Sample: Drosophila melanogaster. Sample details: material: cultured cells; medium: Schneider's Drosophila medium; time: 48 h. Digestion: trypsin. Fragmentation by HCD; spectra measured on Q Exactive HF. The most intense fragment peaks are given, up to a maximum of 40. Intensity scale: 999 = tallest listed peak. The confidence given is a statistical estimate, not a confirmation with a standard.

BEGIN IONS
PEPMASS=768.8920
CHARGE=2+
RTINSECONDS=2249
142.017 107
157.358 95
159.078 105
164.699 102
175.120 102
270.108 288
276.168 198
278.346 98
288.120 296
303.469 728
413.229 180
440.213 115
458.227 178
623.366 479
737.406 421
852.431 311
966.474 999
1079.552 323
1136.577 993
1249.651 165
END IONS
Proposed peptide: ASELGINDNPIHTR
Certainty: secure
Competing matches: none
Mods: none; Theoretical neutral mass: 1535.7692 Da; Mass error: +0.1 ppm; Backbone bonds with an ion: 11 of 13; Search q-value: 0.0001; Protein: 60S ribosomal export protein NMD3 (Nmd3, Q9UB80); Position in protein: 361-374; Measured neutral mass: 1535.769 Da; Residues the ladder does not order: A1-S2, P10-I11
Fragment assignments: 159.078 b2, 175.120 y1, 270.108 b3-H2O, 276.168 y2, 288.120 b3, 413.229 y3, 440.213 b5-H2O, 458.227 b5, 623.366 y5, 737.406 y6, 852.431 y7, 966.474 y8, 1079.552 y9, 1136.577 y10, 1249.651 y11